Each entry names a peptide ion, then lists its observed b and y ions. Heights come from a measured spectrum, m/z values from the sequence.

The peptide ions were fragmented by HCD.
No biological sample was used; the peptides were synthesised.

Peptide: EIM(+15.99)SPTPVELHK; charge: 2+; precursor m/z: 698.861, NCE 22
147.113 16 y1
243.134 11 b2
284.172 16 y2
390.169 37 b3
397.256 11 y3
460.764 11 y8²⁺
477.201 21 b4
504.280 11 y9²⁺
526.298 16 y4
577.797 100 y10²⁺
634.339 16 y11²⁺
675.302 5 b6
722.420 47 y6
823.467 11 y7
871.423 5 b8
920.520 100 y8
1007.552 74 y9
1113.550 5 b10
1154.587 21 y10
1250.609 11 b11

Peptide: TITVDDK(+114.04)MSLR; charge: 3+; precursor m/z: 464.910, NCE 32
175.119 13 y1
215.139 23 b2
288.203 6 y2
316.187 3 b3
374.710 4 y5²⁺
375.235 36 y3
432.224 4 y6²⁺
489.737 7 y7²⁺
506.276 48 y4
530.282 1 b5
539.271 4 y8²⁺
589.795 6 y9²⁺
609.805 1 b10²⁺
748.413 18 y5
863.440 20 y6
978.467 100 y7
1077.536 5 y8

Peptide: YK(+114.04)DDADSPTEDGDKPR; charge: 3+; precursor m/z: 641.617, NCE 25
136.074 7 Imm-Y
175.119 1 y1
200.637 5 y3²⁺
272.172 5 y2
286.661 8 y5²⁺
344.175 5 y6²⁺
400.267 7 y3
406.208 16 b2
408.696 4 y7²⁺
411.667 2 b6²⁺
455.183 4 b7²⁺
503.709 1 b8²⁺
507.746 41 y9²⁺
515.294 2 y4
521.235 5 b3
551.262 29 y10²⁺
554.233 3 b9²⁺
572.315 11 y5
608.776 7 y11²⁺
618.754 1 b10²⁺
636.262 15 b4
644.294 11 y12²⁺
687.342 16 y6
701.808 16 y13²⁺
707.299 4 b5
759.321 100 y14²⁺
762.292 3 b13²⁺
816.385 13 y7
822.326 17 b6
826.340 1 b14²⁺
880.390 13 y15²⁺
909.358 25 b7
917.432 12 y8
1014.485 12 y9
1101.517 2 y10
1107.459 2 b9
1236.501 1 b10
1351.528 2 b11
1523.577 2 b13

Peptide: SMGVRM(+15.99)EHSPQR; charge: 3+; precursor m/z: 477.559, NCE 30
175.119 18 y1
200.619 4 y3²⁺
219.080 13 b2
276.101 7 b3
312.664 6 y5²⁺
400.230 56 y3
472.707 21 b8²⁺
487.262 50 y4
516.224 15 b9²⁺
528.754 7 y8²⁺
578.288 4 y9²⁺
606.799 100 y10²⁺
624.321 9 y5
672.319 18 y11²⁺
807.349 9 b7

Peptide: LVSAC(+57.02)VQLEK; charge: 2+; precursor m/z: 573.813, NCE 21
147.113 2 y1
213.160 43 b2
276.155 2 y2
300.192 5 b3
371.229 1 b4
388.702 1 y6²⁺
389.239 3 y3
467.737 13 y8²⁺
531.260 1 b5
616.366 4 y5
630.328 1 b6
776.397 10 y6
847.434 8 y7
934.466 100 y8
1000.513 2 b9
1033.535 3 y9

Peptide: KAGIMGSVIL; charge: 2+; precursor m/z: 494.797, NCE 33
132.102 33 y1
245.186 24 y2
370.245 5 b4
501.285 7 b5
558.307 5 b6
645.339 28 b7
744.407 100 b8
857.491 30 b9

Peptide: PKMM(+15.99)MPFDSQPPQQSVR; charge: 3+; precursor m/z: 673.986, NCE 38
175.119 16 y1
226.155 12 b2
274.187 1 y2
357.195 4 b3
357.698 20 y6²⁺
361.219 6 y3
366.666 1 b6²⁺
406.225 43 y7²⁺
489.278 12 y4
497.713 4 b8²⁺
504.231 7 b4
571.283 8 y10²⁺
617.337 11 y5
635.271 13 b5
714.389 60 y6
811.442 100 y7
879.393 4 b7
939.501 2 y8
994.419 5 b8
1026.533 2 y9

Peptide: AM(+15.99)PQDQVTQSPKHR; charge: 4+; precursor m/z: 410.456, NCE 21
175.119 3 y1
219.080 15 b2
285.159 2 y7³⁺
312.178 2 y2
312.682 2 y5²⁺
318.182 3 y8³⁺
360.868 1 y9³⁺
376.712 5 y6²⁺
427.236 100 y7²⁺
444.191 8 b4
474.248 29 y12³⁺
476.770 74 y8²⁺
523.260 2 y13³⁺
537.326 4 y4
540.799 6 y9²⁺
559.218 7 b5
598.313 4 y10²⁺
624.358 5 y5
662.342 1 y11²⁺
687.277 15 b6
752.416 2 y6

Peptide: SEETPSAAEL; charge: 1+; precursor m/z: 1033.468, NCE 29
217.082 7 b2
261.145 1 y2
346.124 7 b3
403.219 2 y4
447.172 14 b4
490.251 1 y5
544.225 3 b5
587.304 100 y6
631.257 3 b6
688.351 11 y7
702.294 14 b7
773.331 17 b8
902.374 9 b9

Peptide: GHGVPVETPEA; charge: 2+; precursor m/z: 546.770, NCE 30
195.088 5 b2
219.098 5 y2
252.109 8 b3
316.150 100 y3
338.674 2 b7²⁺
351.178 32 b4
389.198 6 b8²⁺
417.198 13 y4
437.725 2 b9²⁺
448.230 2 b5
547.299 29 b6
676.341 17 b7
742.362 6 y7
777.389 56 b8
1003.484 2 b10

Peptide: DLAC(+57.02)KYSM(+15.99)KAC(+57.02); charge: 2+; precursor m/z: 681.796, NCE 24
179.048 22 y1
229.118 26 b2
250.086 21 y2
300.155 17 b3
378.181 10 y3
452.207 2 y7²⁺
460.186 9 b4
525.216 3 y4
532.222 24 y8²⁺
557.257 10 b9²⁺
567.741 38 y9²⁺
588.281 4 b5
592.776 100 b10²⁺
612.248 12 y5
624.283 39 y10²⁺
751.344 10 b6
775.311 19 y6
838.376 4 b7
903.406 12 y7
985.412 7 b8
1063.437 9 y8
1113.507 9 b9
1134.474 7 y9
1184.544 6 b10